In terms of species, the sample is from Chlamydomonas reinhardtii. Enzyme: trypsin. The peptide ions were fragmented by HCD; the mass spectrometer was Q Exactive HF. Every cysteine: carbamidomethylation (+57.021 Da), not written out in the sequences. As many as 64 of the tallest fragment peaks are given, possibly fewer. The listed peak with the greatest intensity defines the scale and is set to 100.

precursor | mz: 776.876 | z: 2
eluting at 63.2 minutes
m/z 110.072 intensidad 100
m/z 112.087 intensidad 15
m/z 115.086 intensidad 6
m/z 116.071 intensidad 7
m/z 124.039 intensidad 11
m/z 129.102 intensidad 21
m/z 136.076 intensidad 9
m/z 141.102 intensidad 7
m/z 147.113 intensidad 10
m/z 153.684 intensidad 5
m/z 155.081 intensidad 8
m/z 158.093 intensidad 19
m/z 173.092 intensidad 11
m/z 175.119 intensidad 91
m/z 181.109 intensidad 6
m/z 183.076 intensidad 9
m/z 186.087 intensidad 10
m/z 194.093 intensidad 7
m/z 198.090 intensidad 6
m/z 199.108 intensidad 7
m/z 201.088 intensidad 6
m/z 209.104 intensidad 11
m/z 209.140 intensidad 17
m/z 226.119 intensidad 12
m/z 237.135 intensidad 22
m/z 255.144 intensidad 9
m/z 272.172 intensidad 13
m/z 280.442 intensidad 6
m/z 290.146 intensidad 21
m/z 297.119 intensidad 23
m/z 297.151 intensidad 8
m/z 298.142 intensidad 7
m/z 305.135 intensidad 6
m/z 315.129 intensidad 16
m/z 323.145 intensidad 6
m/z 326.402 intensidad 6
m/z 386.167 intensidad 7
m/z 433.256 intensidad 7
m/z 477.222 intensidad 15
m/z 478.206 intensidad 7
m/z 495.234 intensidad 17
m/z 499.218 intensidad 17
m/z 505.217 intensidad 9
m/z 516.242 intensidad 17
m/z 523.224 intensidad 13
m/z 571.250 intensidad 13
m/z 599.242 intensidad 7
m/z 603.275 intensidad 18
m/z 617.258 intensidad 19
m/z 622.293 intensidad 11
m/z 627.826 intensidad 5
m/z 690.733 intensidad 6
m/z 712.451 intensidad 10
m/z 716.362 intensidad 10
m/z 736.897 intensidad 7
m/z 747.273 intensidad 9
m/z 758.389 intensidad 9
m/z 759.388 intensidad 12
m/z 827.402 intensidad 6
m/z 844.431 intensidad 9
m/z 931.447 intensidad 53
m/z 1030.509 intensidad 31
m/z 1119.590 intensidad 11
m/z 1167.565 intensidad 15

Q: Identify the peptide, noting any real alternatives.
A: EANAHVSQLSPEDR, confident, 99%

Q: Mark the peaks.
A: 175.119 = y1; 290.146 = y2; 516.242 = y4; 603.275 = y5; 716.362 = y6; 931.447 = y8; 1030.509 = y9; 1167.565 = y10; 201.088 = b2; 315.129 = b3; 386.167 = b4; 523.224 = b5; 622.293 = b6; 158.093 = y1-NH3; 499.218 = y4-NH3; 183.076 = b2-H2O; 297.119 = b3-H2O; 505.217 = b5-H2O; 173.092 = a2; 495.234 = a5; 181.109 = internal AH-CO; 186.087 = internal AN; 209.104 = internal AH; 209.140 = internal HV-CO; 237.135 = internal HV; 323.145 = internal NAH; 110.072 = H immonium; 112.087 = R-NH3 immonium

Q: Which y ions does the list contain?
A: y1, y2, y4, y5, y6, y8, y9 and y10.

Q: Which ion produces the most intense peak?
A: The peak at m/z 110.072 is assigned to H immonium, which represents the immonium ion of histidine.